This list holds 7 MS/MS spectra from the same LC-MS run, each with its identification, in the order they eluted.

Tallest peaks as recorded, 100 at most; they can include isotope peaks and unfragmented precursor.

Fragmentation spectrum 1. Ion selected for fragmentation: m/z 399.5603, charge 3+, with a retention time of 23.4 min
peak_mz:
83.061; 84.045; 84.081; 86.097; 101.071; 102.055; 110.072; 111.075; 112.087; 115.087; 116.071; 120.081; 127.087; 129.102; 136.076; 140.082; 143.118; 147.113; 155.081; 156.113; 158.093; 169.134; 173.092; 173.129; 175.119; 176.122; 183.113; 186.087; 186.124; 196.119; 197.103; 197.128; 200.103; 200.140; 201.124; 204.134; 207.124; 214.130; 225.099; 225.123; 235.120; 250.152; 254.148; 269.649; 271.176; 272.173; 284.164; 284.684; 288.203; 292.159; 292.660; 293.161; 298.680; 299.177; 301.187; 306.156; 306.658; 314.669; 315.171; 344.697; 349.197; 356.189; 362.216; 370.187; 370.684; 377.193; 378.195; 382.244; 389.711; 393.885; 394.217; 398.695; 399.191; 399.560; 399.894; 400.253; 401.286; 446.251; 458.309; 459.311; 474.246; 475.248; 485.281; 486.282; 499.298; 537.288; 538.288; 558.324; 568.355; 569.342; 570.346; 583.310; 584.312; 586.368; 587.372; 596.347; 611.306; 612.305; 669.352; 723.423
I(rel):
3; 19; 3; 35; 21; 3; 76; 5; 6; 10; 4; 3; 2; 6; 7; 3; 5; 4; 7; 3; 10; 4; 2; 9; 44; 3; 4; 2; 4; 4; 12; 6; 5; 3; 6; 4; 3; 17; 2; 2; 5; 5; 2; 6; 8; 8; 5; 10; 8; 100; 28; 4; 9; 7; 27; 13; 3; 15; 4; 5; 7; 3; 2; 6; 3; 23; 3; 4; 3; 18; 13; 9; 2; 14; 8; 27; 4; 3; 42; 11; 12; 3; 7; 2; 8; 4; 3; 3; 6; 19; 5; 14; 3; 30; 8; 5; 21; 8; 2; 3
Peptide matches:
#1 GRYPHQGLLR - 99%
Modified residues: none | Formula: C53H85N19O13 | Calculated mass: 1195.6574 Da | Mass error: +1.4 ppm | Share of listed intensity explained: 57% | Source protein: ABC transporter ATP-binding protein (OGH68_07720, A0ABY6I3F8) | Location: 105-114
Fragment annotation: 84.045 [imm. Q-NH3], 86.097 [imm. L/I], 101.071 [imm. Q], 110.072 [imm. H], 111.075 [imm. H isotope], 112.087 [imm. R-NH3], 136.076 [imm. Y], 158.093 [y1-NH3], 175.119 [y1], 176.122 [y1 isotope], 186.087 [int(QG)], 196.119 [b2-H2O], 197.103 [b2-NH3], 207.124 [int(PH-CO)], 214.130 [b2], 235.120 [int(PH)], 271.176 [y2-NH3], 288.203 [y2], 306.156 [b5++], 306.658 [b5++ isotope], 349.197 [a3], 362.216 [y6++], 370.187 [b6++], 377.193 [b3], 378.195 [b3 isotope], 393.885 [prec-NH3+++], 394.217 [prec-NH3+++ isotope], 399.560 [prec+++], 399.894 [prec+++ isotope], 401.286 [y3], 446.251 [a4], 458.309 [y4], 459.311 [y4 isotope], 474.246 [b4], 475.248 [b4 isotope], 569.342 [y5-NH3], 570.346 [y5-NH3 isotope], 583.310 [a5], 584.312 [a5 isotope], 586.368 [y5], 587.372 [y5 isotope], 611.306 [b5], 612.305 [b5 isotope], 723.423 [y6]

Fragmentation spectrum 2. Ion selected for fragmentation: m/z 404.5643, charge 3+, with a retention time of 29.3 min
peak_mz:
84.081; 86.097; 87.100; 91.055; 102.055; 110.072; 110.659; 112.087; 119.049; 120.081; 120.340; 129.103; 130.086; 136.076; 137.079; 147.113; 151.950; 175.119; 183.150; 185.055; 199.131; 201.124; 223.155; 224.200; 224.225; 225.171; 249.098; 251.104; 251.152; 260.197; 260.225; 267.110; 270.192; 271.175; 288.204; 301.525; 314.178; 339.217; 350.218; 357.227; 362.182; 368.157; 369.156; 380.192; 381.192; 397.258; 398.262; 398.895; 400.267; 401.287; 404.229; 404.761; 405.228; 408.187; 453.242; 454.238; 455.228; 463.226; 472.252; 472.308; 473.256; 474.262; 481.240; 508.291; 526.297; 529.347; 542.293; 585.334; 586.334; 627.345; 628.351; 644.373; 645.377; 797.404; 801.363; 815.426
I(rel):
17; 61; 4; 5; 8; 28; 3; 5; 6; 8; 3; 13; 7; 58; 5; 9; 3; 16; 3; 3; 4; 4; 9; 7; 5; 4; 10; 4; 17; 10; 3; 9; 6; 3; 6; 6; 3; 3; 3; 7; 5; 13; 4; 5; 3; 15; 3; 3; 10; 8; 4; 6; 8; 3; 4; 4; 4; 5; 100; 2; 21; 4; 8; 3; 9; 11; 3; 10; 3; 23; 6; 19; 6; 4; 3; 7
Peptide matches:
#1 RISDLTEHLK - 99%
Modified residues: none | Formula: C52H90N16O17 | Calculated mass: 1210.6670 Da | Mass error: +3.4 ppm | Share of listed intensity explained: 65% | Source protein: Small ribosomal subunit protein uS15 (rpsO, A0ABY6ICN3) | Location: 35-44
Fragment annotation: 84.081 [imm. K-NH3], 86.097 [imm. L/I], 87.100 [imm. L/I isotope], 102.055 [imm. E], 110.072 [imm. H], 112.087 [imm. R-NH3], 129.103 [y1-H2O], 130.086 [y1-NH3], 147.113 [y1], 199.131 [y3++], 201.124 [int(IS)], 223.155 [int(HL-CO)], 249.098 [int(EH-H2O)], 251.152 [int(HL)], 260.197 [y2], 267.110 [int(EH)], 270.192 [b2], 314.178 [y5++], 339.217 [b3-H2O], 357.227 [b3], 362.182 [int(EHL-H2O)], 368.157 [int(TEH)], 380.192 [int(EHL)], 381.192 [int(EHL) isotope], 397.258 [y3], 398.262 [y3 isotope], 454.238 [b4-H2O], 455.228 [b4-NH3], 472.252 [b4], 473.256 [b4 isotope], 474.262 [b4 2nd isotope], 481.240 [int(LTEH)], 508.291 [y4-H2O], 526.297 [y4], 585.334 [b5], 586.334 [b5 isotope], 627.345 [y5], 628.351 [y5 isotope], 815.426 [b7]

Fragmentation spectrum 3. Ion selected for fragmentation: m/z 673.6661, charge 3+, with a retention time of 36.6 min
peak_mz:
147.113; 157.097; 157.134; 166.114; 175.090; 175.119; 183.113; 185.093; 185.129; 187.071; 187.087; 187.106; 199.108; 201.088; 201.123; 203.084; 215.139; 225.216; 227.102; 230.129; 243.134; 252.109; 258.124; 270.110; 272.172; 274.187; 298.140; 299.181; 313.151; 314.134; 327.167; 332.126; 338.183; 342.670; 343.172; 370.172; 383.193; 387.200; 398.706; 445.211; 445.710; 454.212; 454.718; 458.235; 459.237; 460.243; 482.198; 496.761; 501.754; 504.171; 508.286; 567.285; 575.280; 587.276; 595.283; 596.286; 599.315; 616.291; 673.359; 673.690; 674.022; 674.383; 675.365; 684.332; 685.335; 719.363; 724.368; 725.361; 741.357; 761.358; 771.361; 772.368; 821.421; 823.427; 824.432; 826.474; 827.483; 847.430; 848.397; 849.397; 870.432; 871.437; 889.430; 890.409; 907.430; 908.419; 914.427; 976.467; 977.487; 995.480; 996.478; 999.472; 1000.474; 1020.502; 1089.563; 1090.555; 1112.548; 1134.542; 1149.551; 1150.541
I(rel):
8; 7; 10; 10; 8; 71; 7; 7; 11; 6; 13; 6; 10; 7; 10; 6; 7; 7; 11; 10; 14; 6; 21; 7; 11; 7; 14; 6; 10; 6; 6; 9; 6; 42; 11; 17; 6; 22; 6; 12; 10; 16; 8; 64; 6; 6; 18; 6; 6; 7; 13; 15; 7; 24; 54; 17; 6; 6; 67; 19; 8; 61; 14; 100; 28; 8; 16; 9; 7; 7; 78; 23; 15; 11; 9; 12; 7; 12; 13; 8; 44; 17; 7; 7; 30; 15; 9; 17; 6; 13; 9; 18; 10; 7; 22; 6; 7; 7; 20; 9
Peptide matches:
#1 TENHLPSQLEVSPEAPDR - 99%
Modified residues: none | Formula: C85H135N25O32 | Calculated mass: 2017.9705 Da | Mass error: +3.0 ppm | Share of listed intensity explained: 60% | Source protein: Fructose-1,6-bisphosphatase (glpX, A0ABY6IAY5) | Location: 2-19
Fragment annotation: 157.097 [int(PS-CO)], 175.119 [y1], 185.093 [int(PS)], 187.106 [int(VS)], 199.108 [int(PE-CO)], 201.088 [int(EA)], 215.139 [int(LE-CO)], 227.102 [int(PE)], 243.134 [int(LE)], 252.109 [int(NH)], 298.140 [b5++], 313.151 [int(PSQ)], 314.134 [int(SPE)], 342.670 [y6++], 343.172 [y6++ isotope], 370.172 [y3-NH3], 387.200 [y3], 445.211 [b8-H2O++], 445.710 [b8-H2O++ isotope], 454.212 [b8++], 454.718 [b8++ isotope], 458.235 [y4], 459.237 [y4 isotope], 482.198 [b4], 501.754 [b9-H2O++], 567.285 [a5], 575.280 [b10++], 587.276 [y5], 595.283 [b5], 596.286 [b5 isotope], 616.291 [b11-NH3++], 684.332 [y6], 685.335 [y6 isotope], 761.358 [b7-H2O], 771.361 [y7], 772.368 [y7 isotope], 870.432 [y8], 871.437 [y8 isotope], 890.409 [b8-NH3], 907.430 [b8], 914.427 [b17-NH3++], 999.472 [y9], 1000.474 [y9 isotope], 1020.502 [b9], 1112.548 [y10], 1149.551 [b10]

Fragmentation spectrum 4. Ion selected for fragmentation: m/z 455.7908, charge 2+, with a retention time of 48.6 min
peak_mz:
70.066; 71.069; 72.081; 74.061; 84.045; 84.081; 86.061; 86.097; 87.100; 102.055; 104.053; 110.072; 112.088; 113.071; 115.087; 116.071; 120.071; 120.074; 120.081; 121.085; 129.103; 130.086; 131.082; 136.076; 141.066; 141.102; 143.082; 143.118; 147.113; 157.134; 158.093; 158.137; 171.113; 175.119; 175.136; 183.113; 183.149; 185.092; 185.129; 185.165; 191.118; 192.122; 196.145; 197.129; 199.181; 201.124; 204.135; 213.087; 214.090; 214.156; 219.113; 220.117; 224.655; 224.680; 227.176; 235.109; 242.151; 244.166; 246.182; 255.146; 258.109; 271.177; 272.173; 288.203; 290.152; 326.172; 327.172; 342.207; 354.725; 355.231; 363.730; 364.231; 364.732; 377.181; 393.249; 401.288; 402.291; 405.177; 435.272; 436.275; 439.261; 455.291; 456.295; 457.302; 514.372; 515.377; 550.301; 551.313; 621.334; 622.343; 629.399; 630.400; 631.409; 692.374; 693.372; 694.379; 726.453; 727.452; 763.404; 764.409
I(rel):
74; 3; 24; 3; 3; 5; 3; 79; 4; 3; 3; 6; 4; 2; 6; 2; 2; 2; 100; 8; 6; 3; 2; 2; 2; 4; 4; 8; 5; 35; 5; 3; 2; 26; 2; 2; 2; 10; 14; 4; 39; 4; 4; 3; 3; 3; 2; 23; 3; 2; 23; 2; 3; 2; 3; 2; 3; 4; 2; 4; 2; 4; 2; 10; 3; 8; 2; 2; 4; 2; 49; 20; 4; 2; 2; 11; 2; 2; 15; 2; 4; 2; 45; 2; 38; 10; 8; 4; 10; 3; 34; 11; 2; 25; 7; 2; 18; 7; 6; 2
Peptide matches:
#1 LAPDLLLR - 99%
Modified residues: none | Formula: C42H75N11O11 | Calculated mass: 909.5648 Da | Mass error: +2.5 ppm | Share of listed intensity explained: 53% | Source protein: Bifunctional glutamine synthetase adenylyltransferase/adenylyl-removing enzyme (glnE, A0ABY6I7E2) | Location: 592-599
Fragment annotation: 70.066 [imm. P], 71.069 [imm. P isotope], 86.097 [imm. L/I], 87.100 [imm. L/I isotope], 112.088 [imm. R-NH3], 157.134 [a2], 158.093 [y1-NH3], 158.137 [a2 isotope], 175.119 [y1], 185.092 [int(PD-CO)], 185.129 [b2], 199.181 [int(LL-CO)], 213.087 [int(PD)], 214.090 [int(PD) isotope], 227.176 [int(LL)], 271.177 [y2-NH3], 288.203 [y2], 326.172 [int(PDL)], 327.172 [int(PDL) isotope], 354.725 [y6-H2O++], 355.231 [y6-H2O++ isotope], 363.730 [y6++], 364.231 [y6++ isotope], 364.732 [y6++ 2nd isotope], 401.288 [y3], 402.291 [y3 isotope], 455.291 [int(DLLL)], 514.372 [y4], 515.377 [y4 isotope], 629.399 [y5], 630.400 [y5 isotope], 631.409 [y5 2nd isotope], 726.453 [y6], 727.452 [y6 isotope]

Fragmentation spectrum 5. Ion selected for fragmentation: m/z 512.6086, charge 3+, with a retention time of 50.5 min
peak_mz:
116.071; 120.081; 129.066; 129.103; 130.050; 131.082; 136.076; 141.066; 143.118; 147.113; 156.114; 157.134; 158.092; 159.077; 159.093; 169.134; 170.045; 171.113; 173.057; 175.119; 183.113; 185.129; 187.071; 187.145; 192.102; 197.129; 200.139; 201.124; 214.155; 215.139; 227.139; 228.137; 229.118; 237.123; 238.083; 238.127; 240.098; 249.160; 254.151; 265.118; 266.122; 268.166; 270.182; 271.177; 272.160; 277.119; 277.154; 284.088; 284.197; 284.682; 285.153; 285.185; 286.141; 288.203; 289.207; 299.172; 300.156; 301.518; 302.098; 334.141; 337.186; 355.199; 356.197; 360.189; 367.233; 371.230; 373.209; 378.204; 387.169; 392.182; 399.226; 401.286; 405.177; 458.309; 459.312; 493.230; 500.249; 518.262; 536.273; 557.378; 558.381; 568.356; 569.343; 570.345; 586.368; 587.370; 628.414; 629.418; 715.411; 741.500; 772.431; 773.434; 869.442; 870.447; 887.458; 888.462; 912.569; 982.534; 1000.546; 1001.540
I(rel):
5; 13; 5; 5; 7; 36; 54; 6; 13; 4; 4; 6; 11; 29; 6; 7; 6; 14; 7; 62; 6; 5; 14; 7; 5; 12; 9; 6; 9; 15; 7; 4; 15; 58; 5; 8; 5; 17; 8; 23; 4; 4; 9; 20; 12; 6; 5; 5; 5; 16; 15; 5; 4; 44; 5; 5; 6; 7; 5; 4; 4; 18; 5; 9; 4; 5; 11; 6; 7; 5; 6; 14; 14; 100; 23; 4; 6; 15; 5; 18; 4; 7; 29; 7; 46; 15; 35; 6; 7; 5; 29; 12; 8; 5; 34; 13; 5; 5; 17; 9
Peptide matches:
#1 SAITYLDGEQGILR - 99%
Modified residues: none | Formula: C67H110N18O23 | Calculated mass: 1534.7991 Da | Mass error: +3.2 ppm | Share of listed intensity explained: 73% | Source protein: Citrate synthase (OGH68_12335, A0ABY6I8L1) | Location: 55-68
Fragment annotation: 131.082 [a2], 136.076 [imm. Y], 141.066 [b2-H2O], 157.134 [int(AI-CO)], 158.092 [y1-NH3], 159.077 [b2], 173.057 [int(DG)], 175.119 [y1], 185.129 [int(AI)], 187.071 [int(GE)], 187.145 [int(IT-CO)], 197.129 [int(IT-H2O)], 201.124 [int(LD-CO)], 215.139 [int(IT)], 229.118 [int(LD)], 237.123 [int(TY-CO)], 238.127 [int(TY-CO) isotope], 249.160 [int(YL-CO)], 254.151 [b3-H2O], 265.118 [int(TY)], 266.122 [int(TY) isotope], 271.177 [y2-NH3], 272.160 [b3], 277.154 [int(YL)], 284.088 [int(DGE-H2O)], 284.197 [int(GIL)], 286.141 [int(LDG)], 288.203 [y2], 289.207 [y2 isotope], 299.172 [int(QGI)], 302.098 [int(DGE)], 355.199 [b4-H2O], 373.209 [b4], 378.204 [y7-NH3++], 392.182 [int(YLD)], 401.286 [y3], 458.309 [y4], 459.312 [y4 isotope], 493.230 [int(TYLD)], 518.262 [b5-H2O], 536.273 [b5], 569.343 [y5-NH3], 570.345 [y5-NH3 isotope], 586.368 [y5], 587.370 [y5 isotope], 715.411 [y6], 772.431 [y7], 773.434 [y7 isotope], 869.442 [y8-H2O], 870.447 [y8-H2O isotope], 887.458 [y8], 888.462 [y8 isotope], 982.534 [y9-H2O], 1000.546 [y9], 1001.540 [y9 isotope]
Probable second peptide in the scan: LGNIAGVLIR, charge 2, m/z 513.33; its peaks: 171.113 [b2], 557.378 [y5], 628.414 [y6], 741.500 [y7], 912.569 [y9]

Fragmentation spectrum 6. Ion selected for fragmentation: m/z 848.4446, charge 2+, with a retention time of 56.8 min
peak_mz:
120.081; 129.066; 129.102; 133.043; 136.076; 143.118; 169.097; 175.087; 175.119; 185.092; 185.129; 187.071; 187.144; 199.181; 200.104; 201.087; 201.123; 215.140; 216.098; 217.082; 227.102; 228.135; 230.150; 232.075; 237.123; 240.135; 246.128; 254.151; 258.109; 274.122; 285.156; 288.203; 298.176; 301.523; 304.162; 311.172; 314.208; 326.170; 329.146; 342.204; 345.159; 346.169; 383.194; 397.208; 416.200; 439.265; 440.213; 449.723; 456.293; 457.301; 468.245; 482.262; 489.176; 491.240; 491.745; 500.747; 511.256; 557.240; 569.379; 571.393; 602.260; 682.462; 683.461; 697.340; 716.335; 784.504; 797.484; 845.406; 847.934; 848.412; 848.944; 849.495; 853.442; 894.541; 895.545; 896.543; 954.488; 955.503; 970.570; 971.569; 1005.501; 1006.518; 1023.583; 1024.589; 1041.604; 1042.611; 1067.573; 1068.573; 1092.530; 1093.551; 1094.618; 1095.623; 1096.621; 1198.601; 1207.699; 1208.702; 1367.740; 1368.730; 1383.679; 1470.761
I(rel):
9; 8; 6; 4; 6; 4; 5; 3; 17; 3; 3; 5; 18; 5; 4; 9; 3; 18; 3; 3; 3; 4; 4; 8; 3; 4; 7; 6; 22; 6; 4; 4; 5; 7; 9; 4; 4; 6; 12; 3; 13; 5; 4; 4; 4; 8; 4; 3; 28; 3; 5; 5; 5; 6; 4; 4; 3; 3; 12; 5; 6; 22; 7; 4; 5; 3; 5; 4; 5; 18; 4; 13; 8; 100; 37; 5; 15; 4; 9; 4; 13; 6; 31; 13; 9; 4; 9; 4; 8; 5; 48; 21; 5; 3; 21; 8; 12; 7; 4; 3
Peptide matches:
#1 AGEAC[Carbamidomethyl]LAEPDILPALR - 99%
Modified residues: carbamidomethylation on C5 | Formula: C73H122N20O24S | Calculated mass: 1694.8662 Da | Mass error: +5.0 ppm | Share of listed intensity explained: 58%
Fragment annotation: 129.066 [b2], 133.043 [imm. C(cam)], 169.097 [int(PA)], 175.119 [y1], 185.129 [int(LA)], 187.071 [int(GE)], 201.087 [int(EA)], 227.102 [int(EP)], 232.075 [int(AC[Carbamidomethyl])], 246.128 [int(C[Carbamidomethyl]L-CO)], 258.109 [b3], 274.122 [int(C[Carbamidomethyl]L)], 288.203 [y2], 326.170 [int(PDI)], 329.146 [b4], 342.204 [int(DIL)], 345.159 [int(AC[Carbamidomethyl]L)], 439.265 [y4-NH3], 456.293 [y4], 489.176 [b5], 569.379 [y5], 602.260 [b6], 682.462 [y6], 683.461 [y6 isotope], 797.484 [y7], 894.541 [y8], 895.545 [y8 isotope], 896.543 [y8 2nd isotope], 1023.583 [y9], 1024.589 [y9 isotope], 1094.618 [y10], 1095.623 [y10 isotope], 1096.621 [y10 2nd isotope], 1207.699 [y11], 1208.702 [y11 isotope], 1367.740 [y12]
Probable second peptide in the scan: TLVANMITGVTQGYTK, charge 2, m/z 848.95; its peaks: 215.140 [b2], 314.208 [b3], 468.245 [y4], 853.442 [y8], 954.488 [y9], 1067.573 [y10]

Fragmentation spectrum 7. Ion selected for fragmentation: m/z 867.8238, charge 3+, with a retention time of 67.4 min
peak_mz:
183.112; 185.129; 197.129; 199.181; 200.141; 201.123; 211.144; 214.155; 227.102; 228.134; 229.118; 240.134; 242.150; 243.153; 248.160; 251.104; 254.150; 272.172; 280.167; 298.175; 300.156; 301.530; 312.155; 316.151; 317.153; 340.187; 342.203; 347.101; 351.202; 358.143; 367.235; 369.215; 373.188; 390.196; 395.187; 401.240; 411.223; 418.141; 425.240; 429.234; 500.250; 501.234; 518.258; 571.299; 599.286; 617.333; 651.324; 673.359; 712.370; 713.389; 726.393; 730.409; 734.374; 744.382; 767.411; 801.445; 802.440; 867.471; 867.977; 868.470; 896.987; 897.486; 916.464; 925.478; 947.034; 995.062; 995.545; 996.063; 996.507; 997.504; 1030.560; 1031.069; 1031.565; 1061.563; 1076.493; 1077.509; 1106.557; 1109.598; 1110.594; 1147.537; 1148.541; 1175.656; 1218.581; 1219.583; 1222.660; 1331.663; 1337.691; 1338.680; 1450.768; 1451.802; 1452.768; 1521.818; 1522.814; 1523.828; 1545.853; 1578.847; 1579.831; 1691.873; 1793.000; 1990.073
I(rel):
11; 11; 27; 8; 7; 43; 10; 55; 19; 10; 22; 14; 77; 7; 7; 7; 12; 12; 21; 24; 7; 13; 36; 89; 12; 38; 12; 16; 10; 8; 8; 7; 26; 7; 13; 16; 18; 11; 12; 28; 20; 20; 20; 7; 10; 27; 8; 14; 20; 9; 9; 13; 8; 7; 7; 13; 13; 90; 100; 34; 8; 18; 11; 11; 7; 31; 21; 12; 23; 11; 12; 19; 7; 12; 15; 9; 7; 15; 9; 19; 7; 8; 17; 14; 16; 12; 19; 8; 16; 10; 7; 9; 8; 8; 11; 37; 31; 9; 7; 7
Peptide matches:
#1 TVDLIAPVTIGALDLIASGRTEFTK - 99%
Modified residues: none | Formula: C117H197N29O37 | Calculated mass: 2600.4425 Da | Mass error: +2.7 ppm | Share of listed intensity explained: 36%
Fragment annotation: 183.112 [b2-H2O], 201.123 [b2], 242.150 [int(IGA)], 243.153 [int(IGA) isotope], 248.160 [y2], 280.167 [int(PVT-H2O)], 298.175 [int(PVT)], 300.156 [int(ALD)], 316.151 [b3], 317.153 [b3 isotope], 342.203 [int(DLI)], 369.215 [int(APVT)], 401.240 [a4], 411.223 [b4-H2O], 429.234 [b4], 896.987 [y17++], 925.478 [y8], 995.062 [y19++], 996.507 [y9], 997.504 [y9 isotope], 1030.560 [y20++], 1031.069 [b21-NH3++], 1031.565 [b21-NH3++ isotope], 1109.598 [y10], 1110.594 [y10 isotope], 1222.660 [y11], 1337.691 [y12], 1450.768 [y13], 1521.818 [y14], 1522.814 [y14 isotope], 1523.828 [y14 2nd isotope], 1578.847 [y15], 1793.000 [y17]

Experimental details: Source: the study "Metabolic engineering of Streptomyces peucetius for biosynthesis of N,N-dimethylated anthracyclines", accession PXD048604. The sample derives from Streptomyces peucetius subsp. caesius. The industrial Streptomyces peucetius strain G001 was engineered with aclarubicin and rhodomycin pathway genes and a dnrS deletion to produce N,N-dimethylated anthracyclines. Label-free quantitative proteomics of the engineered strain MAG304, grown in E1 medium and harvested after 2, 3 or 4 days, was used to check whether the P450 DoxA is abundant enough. Digest: trypsin. Instrument = Q Exactive HF; fragmentation = HCD.